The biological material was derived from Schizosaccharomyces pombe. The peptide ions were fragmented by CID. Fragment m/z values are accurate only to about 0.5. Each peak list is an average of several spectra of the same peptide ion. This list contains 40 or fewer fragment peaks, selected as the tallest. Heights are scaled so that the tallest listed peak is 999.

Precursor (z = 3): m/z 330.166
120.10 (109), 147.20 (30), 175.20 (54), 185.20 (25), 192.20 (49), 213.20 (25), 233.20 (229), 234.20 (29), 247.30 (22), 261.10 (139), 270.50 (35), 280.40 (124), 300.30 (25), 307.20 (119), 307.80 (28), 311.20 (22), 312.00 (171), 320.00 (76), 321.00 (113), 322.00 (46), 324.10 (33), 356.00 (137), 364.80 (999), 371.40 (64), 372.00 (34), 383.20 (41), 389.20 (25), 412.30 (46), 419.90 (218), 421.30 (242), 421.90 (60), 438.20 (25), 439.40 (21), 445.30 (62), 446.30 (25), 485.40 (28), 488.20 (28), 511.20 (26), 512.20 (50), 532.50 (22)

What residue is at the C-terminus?
It is arginine (R).

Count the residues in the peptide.
Residues: 8.

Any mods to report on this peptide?
Nope.

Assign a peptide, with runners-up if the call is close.
FLDTEAHR (almost certain, 99%)

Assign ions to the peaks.
364.80: y6^2+; 421.30: y7^2+; 233.20: a2; 312.00: y2; 261.10: b2; 307.20: y5^2+; 120.10: imm(F); 512.20: y4; 383.20: y3